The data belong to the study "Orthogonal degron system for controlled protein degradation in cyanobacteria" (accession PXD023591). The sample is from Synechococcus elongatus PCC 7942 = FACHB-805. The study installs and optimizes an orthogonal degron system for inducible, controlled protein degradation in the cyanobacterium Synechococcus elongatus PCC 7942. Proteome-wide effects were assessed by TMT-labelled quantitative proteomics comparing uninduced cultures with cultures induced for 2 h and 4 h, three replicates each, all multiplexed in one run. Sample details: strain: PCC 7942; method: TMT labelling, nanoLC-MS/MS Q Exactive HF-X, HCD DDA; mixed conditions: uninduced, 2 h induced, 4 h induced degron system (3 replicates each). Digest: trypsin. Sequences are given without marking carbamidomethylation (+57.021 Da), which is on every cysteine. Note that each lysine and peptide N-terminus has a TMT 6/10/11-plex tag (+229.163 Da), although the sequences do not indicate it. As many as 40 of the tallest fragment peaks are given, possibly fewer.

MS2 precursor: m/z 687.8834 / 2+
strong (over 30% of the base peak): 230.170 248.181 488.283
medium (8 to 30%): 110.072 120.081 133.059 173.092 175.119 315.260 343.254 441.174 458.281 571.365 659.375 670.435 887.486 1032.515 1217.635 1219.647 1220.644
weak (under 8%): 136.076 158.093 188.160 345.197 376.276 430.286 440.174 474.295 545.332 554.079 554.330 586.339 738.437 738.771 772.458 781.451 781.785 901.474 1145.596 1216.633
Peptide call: IMANLDIAER, probability 99%
Modifications: only the fixed ones | Theoretical neutral mass: 1373.7540 Da | Error: -1.3 ppm | Matched intensity: 39% | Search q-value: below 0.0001 | Precursor neutral mass: 1373.752 Da
Matched peaks: 158.093 y1-NH3+ | 175.119 y1+ | 230.170 cleaved tag | 315.260 a1+ | 343.254 b1+ | 474.295 b2+ | 488.283 y4+ | 545.332 b3+ | 659.375 b4+ | 772.458 b5+ | 887.486 b6+ | 901.474 y8+ | 1032.515 y9+